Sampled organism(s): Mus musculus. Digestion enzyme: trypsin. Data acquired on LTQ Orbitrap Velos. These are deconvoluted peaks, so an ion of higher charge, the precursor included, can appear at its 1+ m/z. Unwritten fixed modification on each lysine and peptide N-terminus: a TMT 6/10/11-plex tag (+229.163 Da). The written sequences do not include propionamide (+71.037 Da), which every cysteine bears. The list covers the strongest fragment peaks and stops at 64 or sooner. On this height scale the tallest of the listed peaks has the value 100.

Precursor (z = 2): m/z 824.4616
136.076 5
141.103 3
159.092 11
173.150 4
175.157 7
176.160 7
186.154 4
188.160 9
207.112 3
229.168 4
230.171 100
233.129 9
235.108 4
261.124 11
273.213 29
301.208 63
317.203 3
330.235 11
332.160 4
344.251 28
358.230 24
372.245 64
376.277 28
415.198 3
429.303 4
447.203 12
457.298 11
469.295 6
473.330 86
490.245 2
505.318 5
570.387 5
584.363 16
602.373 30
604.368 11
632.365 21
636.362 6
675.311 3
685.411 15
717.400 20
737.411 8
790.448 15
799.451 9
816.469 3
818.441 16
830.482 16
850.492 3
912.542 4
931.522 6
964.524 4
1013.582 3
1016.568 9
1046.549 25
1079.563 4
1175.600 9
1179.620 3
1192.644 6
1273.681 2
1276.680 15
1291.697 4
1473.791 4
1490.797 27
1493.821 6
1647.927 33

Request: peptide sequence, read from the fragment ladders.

The neutral mass calculated from the precursor m/z 824.4616 and charge 2+ is 1646.909 Da.

The y series is read from the C-terminus and starts from water plus a proton (19.018):
y1 376.277: +357.259 = K(+229.16)
y2 473.330: +97.053 = P
y3 602.373: +129.043 = E
y4 717.400: +115.027 = D
y5 830.482: +113.082 = L/I
y6 1016.568: +186.086 = W
y7 1179.620: +163.052 = Y
y8 1276.680: +97.060 = P
From the final y ion to the full peptide (MH+): 371.24 = maybe A + A, after taking off the terminal +229.16

b ladder (N-terminus first), start = proton (1.007):
b1 301.208: +300.201 = A with the terminal +229.16
b2 372.245: +71.037 = A
b3 469.295: +97.050 = P
b4 632.365: +163.070 = Y
b5 818.441: +186.076 = W
b6 931.522: +113.081 = L/I
b7 1046.549: +115.027 = D
b8 1175.600: +129.051 = E
Taking water and the last b ion from MH+ leaves 454.31 = a gap that could be K(+229.16) + P

The peptide in the match is AAPYWLDEPK, at 1646.907 Da by calculation. The mass differences alone cannot distinguish L from I.

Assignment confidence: 0.99
Assignments:
* 136.076 = immonium Y
* 159.092 = immonium W
* 230.171 = whole tag
* 233.129 = internal PY-28
* 261.124 = internal PY
* 273.213 = a1
* 301.208 = b1
* 332.160 = internal APY
* 344.251 = a2
* 372.245 = b2
* 376.277 = y1
* 415.198 = internal WLD
* 447.203 = internal PYW
* 469.295 = b3
* 473.330 = y2
* 584.363 = y3-18
* 602.373 = y3
* 604.368 = a4
* 632.365 = b4
* 675.311 = internal PYWLD
* 717.400 = y4
* 790.448 = a5
* 818.441 = b5
* 830.482 = y5
* 931.522 = b6
* 1016.568 = y6
* 1046.549 = b7
* 1175.600 = b8
* 1179.620 = y7
* 1276.680 = y8
* 1647.927 = prec